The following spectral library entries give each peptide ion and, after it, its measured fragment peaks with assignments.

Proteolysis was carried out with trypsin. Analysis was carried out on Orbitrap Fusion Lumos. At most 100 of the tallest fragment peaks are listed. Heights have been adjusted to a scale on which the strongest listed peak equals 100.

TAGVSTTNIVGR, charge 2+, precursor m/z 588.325
1) 110.07 : 2
2) 120.08 : 4
3) 129.10 : 58 int. GV-CO
4) 130.09 : 2
5) 136.08 : 4
6) 143.12 : 2
7) 145.06 : 1
8) 145.10 : 29 a2
9) 147.11 : 5
10) 157.10 : 14 int. GV
11) 158.09 : 2 y1-NH3
12) 167.09 : 1
13) 173.06 : 2
14) 173.09 : 27 b2
15) 173.13 : 14
16) 175.12 : 8 y1
17) 178.30 : 2
18) 180.10 : 5
19) 183.15 : 4
20) 185.09 : 1
21) 186.12 : 2
22) 187.14 : 2
23) 189.09 : 1 int. ST
24) 195.09 : 3
25) 197.13 : 2
26) 200.14 : 2 int. NI-CO
27) 201.12 : 4
28) 204.13 : 1
29) 207.11 : 1
30) 211.15 : 2
31) 212.10 : 2 b3-H2O
32) 214.12 : 2
33) 215.14 : 2
34) 216.10 : 1 int. TN
35) 226.12 : 2 int. GVS-H2O
36) 228.14 : 2 int. NI
37) 230.11 : 43 b3
38) 232.14 : 17 y2
39) 239.11 : 9
40) 242.15 : 1
41) 244.09 : 2
42) 244.13 : 3 int. GVS
43) 259.10 : 1
44) 272.13 : 2
45) 283.18 : 2
46) 288.20 : 2
47) 301.12 : 1
48) 301.19 : 16 a4
49) 311.18 : 2
50) 317.15 : 2 int. TTN
51) 329.18 : 4 b4
52) 331.21 : 5 y3
53) 338.18 : 3
54) 361.18 : 5
55) 398.21 : 2 b5-H2O
56) 406.23 : 2
57) 409.21 : 2
58) 444.29 : 4 y4
59) 493.28 : 2 y10-H2O++
60) 517.27 : 2
61) 519.30 : 1
62) 531.29 : 1
63) 538.28 : 2
64) 547.27 : 8
65) 557.31 : 1
66) 558.34 : 6 y5
67) 579.33 : 1
68) 616.36 : 1
69) 645.36 : 1
70) 659.39 : 17 y6
71) 661.31 : 9
72) 662.30 : 4
73) 703.36 : 2
74) 734.37 : 2
75) 742.42 : 1 y7-H2O
76) 760.44 : 22 y7
77) 776.34 : 12
78) 779.43 : 3
79) 781.37 : 1
80) 799.39 : 2
81) 803.44 : 2
82) 805.41 : 2
83) 811.45 : 6
84) 829.46 : 5 y8-H2O
85) 839.42 : 6
86) 847.47 : 100 y8
87) 916.51 : 6
88) 934.46 : 3
89) 938.48 : 5
90) 946.54 : 10 y9
91) 961.52 : 2
92) 962.40 : 5
93) 985.55 : 1 y10-H2O
94) 989.57 : 3
95) 1001.41 : 2
96) 1002.41 : 2
97) 1003.56 : 52 y10
98) 1019.42 : 34
99) 1061.46 : 2
100) 1074.59 : 3 y11
Confidence: 0.99